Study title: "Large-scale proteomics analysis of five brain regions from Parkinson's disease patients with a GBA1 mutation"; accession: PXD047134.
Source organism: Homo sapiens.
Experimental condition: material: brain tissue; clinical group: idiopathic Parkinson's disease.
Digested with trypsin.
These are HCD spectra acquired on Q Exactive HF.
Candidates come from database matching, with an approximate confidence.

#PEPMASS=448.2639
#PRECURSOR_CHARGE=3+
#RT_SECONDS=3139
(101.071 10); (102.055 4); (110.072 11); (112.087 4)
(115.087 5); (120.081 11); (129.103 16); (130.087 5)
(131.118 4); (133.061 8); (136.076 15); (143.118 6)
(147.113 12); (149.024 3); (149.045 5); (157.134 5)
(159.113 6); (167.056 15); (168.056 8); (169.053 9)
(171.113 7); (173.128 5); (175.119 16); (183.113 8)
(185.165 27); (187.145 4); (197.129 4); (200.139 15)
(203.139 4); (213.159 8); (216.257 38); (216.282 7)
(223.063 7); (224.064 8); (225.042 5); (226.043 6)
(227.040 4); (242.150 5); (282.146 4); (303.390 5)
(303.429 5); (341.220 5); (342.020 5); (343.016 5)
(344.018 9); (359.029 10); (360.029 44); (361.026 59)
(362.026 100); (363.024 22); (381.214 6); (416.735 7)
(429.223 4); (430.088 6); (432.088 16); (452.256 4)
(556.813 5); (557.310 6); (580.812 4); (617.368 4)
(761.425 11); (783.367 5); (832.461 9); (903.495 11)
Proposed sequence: VIQVAAGSSNLKR (prob. 0.99)
Mods: none | Molecular formula: C57H103N19O18 | Precursor mass error: -2.2 ppm | Protein match: Aldehyde dehydrogenase, mitochondrial (ALDH2, P05091) | Protein positions: 269-281 | Protein's organism: Homo sapiens | Precursor neutral mass: 1341.770 Da | Residues whose order the peaks leave open: V1-I2, G7-S8, S9-K12
Ions assigned:
mz,ion
101.071,imm. Q
112.087,imm. R-NH3
175.119,y1
185.165,a2
200.139,y3-NH3 2+
213.159,b2
341.220,b3
381.214,y7 2+
416.735,y8 2+
452.256,y9 2+
556.813,y11-H2O 2+
557.310,y11-NH3 2+
617.368,y5
761.425,y7
832.461,y8
903.495,y9